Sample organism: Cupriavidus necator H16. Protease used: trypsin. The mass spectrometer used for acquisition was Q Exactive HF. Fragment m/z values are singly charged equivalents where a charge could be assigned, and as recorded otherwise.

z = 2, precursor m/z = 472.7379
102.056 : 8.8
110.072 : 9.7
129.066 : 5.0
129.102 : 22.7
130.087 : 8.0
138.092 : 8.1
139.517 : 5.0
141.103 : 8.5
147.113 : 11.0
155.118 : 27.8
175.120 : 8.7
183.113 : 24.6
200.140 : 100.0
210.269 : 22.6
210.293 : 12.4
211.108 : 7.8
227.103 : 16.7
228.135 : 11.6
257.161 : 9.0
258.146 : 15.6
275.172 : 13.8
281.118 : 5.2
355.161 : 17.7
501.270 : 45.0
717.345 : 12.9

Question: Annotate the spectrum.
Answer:
102.056  immonium E
129.102  y1-H2O
130.087  y1-NH3
147.113  y1
200.140  a2
211.108  b2-NH3
227.103  internal EP
228.135  b2
257.161  y2-H2O
258.146  y2-NH3
275.172  y2
355.161  internal PEQ
501.270  y4
717.345  y6

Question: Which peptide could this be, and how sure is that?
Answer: NLSEPEQK
Conf.: 98%